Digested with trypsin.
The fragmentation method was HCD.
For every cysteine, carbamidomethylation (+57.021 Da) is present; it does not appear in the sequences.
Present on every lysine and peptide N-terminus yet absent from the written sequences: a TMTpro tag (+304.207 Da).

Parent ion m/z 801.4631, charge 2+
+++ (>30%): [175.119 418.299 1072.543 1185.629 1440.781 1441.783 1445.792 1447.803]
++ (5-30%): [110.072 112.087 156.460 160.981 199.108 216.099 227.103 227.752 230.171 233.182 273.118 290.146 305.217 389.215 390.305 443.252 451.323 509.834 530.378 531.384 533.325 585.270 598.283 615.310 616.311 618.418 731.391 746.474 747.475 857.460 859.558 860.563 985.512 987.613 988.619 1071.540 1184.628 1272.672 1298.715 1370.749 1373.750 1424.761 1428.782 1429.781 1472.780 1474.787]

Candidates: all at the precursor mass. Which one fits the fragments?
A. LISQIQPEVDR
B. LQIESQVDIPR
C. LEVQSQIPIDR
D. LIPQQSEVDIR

Candidate A.

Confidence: 0.99
Peak identities:
R-NH3 immonium: 112.087
y1: 175.119
y2-NH3: 273.118
y2: 290.146
tag ion: 305.217
y3: 389.215
a1: 390.305
b1: 418.299
b2: 531.384
y5-NH3: 598.283
y5: 615.310
b3: 618.418
b4: 746.474
b5: 859.558
b6: 987.613
y9: 1071.540
y10: 1184.628